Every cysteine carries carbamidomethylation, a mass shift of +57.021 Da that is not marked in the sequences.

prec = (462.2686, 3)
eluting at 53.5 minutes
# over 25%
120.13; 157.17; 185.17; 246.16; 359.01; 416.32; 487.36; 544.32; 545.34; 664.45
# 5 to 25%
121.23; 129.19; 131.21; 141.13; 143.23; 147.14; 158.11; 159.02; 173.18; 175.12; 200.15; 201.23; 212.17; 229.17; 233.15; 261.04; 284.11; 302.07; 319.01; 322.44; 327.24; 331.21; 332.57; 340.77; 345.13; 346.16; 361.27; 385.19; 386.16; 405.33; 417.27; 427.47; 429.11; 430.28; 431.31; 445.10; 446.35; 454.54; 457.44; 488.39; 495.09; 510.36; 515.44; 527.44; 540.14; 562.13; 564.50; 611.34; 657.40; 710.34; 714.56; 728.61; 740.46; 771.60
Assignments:
ion	m/z
y1 +R	175.12
y2 +A	246.16
y4 +AI	430.28
y5 +G	487.36
y6 +G	544.32
y7 +L	657.40
y8 +G	714.56
b2 +AL	185.17
b3 +V	284.11
b4 +T	385.19
y2-NH3	229.17
b9-H2O	710.34
a2	157.17
y4 isotope	431.31
y5 isotope	488.39
y6 isotope	545.34
Likeliest peptide: ALVTGATGGLGGAIAR, 99%
Monoisotopic mass: 1383.7834 Da
Share of listed intensity explained: 38%
Bond coverage: 10 of 15
Organism: Methylorubrum extorquens
Observed mass: 1383.784 Da

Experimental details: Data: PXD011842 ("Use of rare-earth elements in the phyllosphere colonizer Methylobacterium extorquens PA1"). Biological source: Methylorubrum extorquens PA1. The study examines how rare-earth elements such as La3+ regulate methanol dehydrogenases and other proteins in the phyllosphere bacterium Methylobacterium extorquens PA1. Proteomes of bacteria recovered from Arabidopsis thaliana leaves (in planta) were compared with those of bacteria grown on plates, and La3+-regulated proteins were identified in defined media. The sample: strain: PA1; material: bacterial cells. Cleavage enzyme: trypsin. Acquisition: HCD on Orbitrap Fusion. Fragment m/z values are accurate only to about 0.5.